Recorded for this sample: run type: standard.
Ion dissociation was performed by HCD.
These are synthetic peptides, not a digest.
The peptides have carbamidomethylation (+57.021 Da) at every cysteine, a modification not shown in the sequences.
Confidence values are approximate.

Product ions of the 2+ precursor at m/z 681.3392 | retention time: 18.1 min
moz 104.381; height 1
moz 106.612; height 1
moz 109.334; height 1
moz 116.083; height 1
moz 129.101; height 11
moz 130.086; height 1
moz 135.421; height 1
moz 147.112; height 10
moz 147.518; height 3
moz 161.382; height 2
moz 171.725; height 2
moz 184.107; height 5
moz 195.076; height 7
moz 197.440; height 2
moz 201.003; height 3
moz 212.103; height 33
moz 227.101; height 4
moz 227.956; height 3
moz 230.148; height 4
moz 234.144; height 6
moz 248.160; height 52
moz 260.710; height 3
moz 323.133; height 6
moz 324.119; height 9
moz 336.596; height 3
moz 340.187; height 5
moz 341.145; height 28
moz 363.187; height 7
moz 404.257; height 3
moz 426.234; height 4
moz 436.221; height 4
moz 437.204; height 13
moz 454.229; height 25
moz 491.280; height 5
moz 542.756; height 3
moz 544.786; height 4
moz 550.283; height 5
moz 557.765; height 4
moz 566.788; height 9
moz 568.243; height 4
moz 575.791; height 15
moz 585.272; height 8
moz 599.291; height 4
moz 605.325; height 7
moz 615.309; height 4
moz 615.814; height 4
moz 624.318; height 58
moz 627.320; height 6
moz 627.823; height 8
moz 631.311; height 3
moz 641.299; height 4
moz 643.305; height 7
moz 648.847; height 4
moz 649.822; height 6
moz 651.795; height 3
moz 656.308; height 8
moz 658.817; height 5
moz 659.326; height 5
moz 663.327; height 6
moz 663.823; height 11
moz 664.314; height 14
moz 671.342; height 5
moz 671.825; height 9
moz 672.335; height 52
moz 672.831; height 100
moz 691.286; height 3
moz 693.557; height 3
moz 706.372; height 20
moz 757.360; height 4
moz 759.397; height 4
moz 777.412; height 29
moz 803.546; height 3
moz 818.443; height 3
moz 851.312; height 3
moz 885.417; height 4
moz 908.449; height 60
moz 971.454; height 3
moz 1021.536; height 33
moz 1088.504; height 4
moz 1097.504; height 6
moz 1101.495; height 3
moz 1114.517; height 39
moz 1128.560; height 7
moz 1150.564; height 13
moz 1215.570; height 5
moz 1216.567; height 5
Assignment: NPELMATNKDTK
Match confidence: 99%
Alternative assignments: -
Modifications: none
Theoretical neutral mass: 1360.6657 Da
Precursor error: -1.3 ppm
Explained intensity: 78%
Bond coverage: 11 of 11
Neutral mass: 1360.664 Da
Explained peaks:
- 147.112: y1
- 248.160: y2
- 363.187: y3
- 491.280: y4
- 605.325: y5
- 706.372: y6
- 777.412: y7
- 908.449: y8
- 1021.536: y9
- 575.791: y10(2+)
- 624.318: y11(2+)
- 212.103: b2
- 341.145: b3
- 454.229: b4
- 585.272: b5
- 656.308: b6
- 757.360: b7
- 1114.517: b10
- 557.765: b10(2+)
- 1215.570: b11
- 129.101: y1-18
- 130.086: y1-17
- 230.148: y2-18
- 759.397: y7-18
- 566.788: y10-18(2+)
- 615.309: y11-18(2+)
- 195.076: b2-17
- 323.133: b3-18
- 324.119: b3-17
- 436.221: b4-18
- 437.204: b4-17
- 568.243: b5-17
- 184.107: a2
- 426.234: a4
- 672.335: parent-18(2+)
- 672.831: parent-17(2+)
- 227.101: int PE
- 340.187: int PEL
- 615.814: y11-18(2+)+i
- 1216.567: b11+i